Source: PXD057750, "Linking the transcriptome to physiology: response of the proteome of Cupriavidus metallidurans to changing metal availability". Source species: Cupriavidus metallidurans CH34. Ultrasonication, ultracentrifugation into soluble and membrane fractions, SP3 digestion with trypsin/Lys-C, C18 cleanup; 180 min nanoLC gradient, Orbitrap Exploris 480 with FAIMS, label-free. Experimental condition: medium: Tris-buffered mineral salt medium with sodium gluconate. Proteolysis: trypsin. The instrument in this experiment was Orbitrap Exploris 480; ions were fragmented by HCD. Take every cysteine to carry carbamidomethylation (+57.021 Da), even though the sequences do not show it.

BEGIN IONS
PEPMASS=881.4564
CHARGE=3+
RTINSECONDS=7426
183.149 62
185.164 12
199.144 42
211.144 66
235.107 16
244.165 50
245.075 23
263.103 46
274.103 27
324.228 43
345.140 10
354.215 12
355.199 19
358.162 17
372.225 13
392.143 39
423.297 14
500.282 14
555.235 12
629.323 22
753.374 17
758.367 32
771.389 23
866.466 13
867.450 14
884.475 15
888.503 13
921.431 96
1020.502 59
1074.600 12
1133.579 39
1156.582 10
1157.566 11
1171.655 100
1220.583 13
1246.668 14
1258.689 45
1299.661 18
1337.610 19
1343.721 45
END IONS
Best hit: VVIDENTITGDAAPLLVYEEQQPK (0.99)
Precursor error: -0.5 ppm
Bonds covered: 14 of 23
Species: Cupriavidus metallidurans
Residues whose order the peaks leave open: I3-T7, T9-D11, P23-K24
What each peak is:
244.165: y2
372.225: y3
500.282: y4
629.323: y5
758.367: y6
921.431: y7
1020.502: y8
1133.579: y9
1246.668: y10
1343.721: y11
199.144: b2
771.389: b7
884.475: b8
1157.566: b11
354.215: y3-18
355.199: y3-17
753.374: b7-18
866.466: b8-18
867.450: b8-17
183.149: internal PL-28
211.144: internal PL
245.075: internal DE
274.103: internal TGD
324.228: internal PLL
345.140: internal ENT
358.162: internal IDE
423.297: internal PLLV